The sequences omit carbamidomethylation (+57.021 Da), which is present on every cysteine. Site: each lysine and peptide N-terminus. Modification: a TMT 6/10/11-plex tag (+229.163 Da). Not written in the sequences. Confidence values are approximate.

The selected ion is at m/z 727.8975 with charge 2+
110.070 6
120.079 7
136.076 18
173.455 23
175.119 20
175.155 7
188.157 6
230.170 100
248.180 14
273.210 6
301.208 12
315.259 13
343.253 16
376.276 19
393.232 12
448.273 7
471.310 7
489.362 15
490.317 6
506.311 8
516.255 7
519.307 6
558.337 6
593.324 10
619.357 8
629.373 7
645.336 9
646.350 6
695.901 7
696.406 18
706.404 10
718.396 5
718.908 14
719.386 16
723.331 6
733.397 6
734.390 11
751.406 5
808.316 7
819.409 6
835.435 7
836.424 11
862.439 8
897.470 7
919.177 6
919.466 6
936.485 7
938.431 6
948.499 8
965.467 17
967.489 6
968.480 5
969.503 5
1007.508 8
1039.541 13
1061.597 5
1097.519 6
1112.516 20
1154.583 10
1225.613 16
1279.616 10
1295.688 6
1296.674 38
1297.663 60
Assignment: AFATGGYAAIQR (prob. 0.99)
Elemental formula: C63[13C]4H104N17[15N]O18; Theoretical neutral mass: 1453.7881 Da; Precursor error: -5.2 ppm; Share of listed intensity explained: 38%; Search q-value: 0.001; Neutral mass: 1453.780 Da
Peaks accounted for: imm F 120.079, imm Y 136.076, y1 175.119, tag ion 230.170, a1 273.210, b1 301.208, b2 448.273, b3 519.307, y5 558.337, a6 706.404, parent-H2O++ 718.908, parent-NH3++ 719.386, b6 734.390, y8 835.435, b7 897.470, y9-NH3 919.466, y9 936.485, b8 968.480, y10 1007.508, b9 1039.541, y11 1154.583

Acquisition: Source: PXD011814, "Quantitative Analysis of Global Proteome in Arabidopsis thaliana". The sample is from Arabidopsis thaliana. Liquid nitrogen grinding, urea lysis, TCA precipitation, trypsin digestion, TMT 6-plex labelling, high pH RP-HPLC into 18 fractions, nanoLC-MS/MS on Q Exactive with EASY-nLC 1000. Sample conditions: material: seedling. Cleaved with trypsin. Acquisition details: instrument Q Exactive, fragmentation HCD.